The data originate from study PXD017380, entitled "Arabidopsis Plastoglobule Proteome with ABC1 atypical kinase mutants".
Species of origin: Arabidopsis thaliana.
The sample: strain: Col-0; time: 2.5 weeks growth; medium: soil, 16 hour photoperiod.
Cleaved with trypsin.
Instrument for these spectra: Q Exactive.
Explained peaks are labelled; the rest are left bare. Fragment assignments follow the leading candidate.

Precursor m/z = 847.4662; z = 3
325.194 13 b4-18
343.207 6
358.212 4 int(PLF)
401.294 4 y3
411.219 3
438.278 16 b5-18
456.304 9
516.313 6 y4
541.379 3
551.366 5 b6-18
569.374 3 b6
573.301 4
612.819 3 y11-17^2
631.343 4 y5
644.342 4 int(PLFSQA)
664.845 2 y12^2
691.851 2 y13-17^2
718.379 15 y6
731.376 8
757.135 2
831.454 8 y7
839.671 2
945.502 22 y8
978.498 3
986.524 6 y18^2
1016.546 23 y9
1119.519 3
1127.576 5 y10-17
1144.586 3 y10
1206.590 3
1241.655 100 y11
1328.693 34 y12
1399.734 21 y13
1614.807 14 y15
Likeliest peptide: AGITILPLFSQASPQANLSDDLIR
How sure: 99%
Modifications: none
Share of listed intensity explained: 87%
Bond coverage: 13 of 23
Neutral mass: 2539.377 Da
Specificity: one end was not made by the enzyme